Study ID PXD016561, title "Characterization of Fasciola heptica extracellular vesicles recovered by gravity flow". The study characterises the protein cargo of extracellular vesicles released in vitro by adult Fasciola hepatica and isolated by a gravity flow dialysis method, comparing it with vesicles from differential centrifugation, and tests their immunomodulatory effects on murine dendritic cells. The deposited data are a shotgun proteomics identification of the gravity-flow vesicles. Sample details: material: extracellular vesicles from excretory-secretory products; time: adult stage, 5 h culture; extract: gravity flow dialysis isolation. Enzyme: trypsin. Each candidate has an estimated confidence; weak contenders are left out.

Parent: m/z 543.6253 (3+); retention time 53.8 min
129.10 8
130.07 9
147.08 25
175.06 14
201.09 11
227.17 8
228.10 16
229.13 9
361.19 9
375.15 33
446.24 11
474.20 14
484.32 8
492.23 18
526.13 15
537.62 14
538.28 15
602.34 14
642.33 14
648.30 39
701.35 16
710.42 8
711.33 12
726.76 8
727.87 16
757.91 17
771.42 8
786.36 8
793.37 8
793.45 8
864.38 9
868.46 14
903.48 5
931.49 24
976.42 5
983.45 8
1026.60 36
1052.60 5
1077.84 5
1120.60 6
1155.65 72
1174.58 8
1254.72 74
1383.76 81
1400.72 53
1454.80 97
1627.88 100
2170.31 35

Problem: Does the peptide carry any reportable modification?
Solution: No, nothing to report.

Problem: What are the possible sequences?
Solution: SSAEVEGELSRPVIR
Chance of being right: 0.99

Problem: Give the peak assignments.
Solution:
147.08: a2
201.09: int(AE)
228.10: b3-H2O
375.15: b4
484.32: y4
537.62: p-H2O(3+)
710.42: y6-NH3
727.87: b14(2+)
771.42: y14(2+)
1026.60: y9
1155.65: y10
1254.72: y11
1383.76: y12
1454.80: y13